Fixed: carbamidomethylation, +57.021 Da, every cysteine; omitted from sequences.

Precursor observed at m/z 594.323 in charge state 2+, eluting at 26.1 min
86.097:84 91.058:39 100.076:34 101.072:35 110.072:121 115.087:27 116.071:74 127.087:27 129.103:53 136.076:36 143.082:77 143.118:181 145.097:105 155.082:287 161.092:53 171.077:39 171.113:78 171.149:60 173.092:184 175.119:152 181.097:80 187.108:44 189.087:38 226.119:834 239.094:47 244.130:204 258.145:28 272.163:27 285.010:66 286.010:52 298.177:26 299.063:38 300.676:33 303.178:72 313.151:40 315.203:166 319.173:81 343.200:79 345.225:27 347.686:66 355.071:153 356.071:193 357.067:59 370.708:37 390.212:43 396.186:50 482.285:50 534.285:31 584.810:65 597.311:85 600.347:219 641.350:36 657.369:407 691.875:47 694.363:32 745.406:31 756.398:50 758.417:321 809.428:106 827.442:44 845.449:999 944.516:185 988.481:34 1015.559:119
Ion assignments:
y1: 175.119
y3: 319.173
y4: 390.212
y6: 600.347
y6++: 300.676
y7: 657.369
y8: 758.417
y9: 845.449
y10: 944.516
y11: 1015.559
b2: 173.092
b3: 244.130
b4: 343.200
y8-H2O++: 370.708
y9-H2O: 827.442
b2-H2O: 155.082
b3-H2O: 226.119
a2: 145.097
a4: 315.203
AV-CO internal: 143.118
ST-CO internal: 161.092
ST-H2O internal: 171.077
AV internal: 171.113
VS internal: 187.108
ST internal: 189.087
AVS internal: 258.145
TAV internal: 272.163
imm(L/I): 86.097
First choice: ATAVSTGPLAGSR
Confidence: very high
Modified residues: none | Molecular formula: C49H86N16O18 | Intensity explained: 71% | Backbone bonds with an ion: 9 of 12 | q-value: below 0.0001 | Taxon: Frankia alni | Residues the ladder does not order: A1-T2, P8-L9, G11-S12

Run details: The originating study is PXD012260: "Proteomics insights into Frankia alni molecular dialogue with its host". The specimen is from Frankia alni ACN14a. The sample: strain: ACN14a. Protease used: trypsin. Instrument = Q Exactive.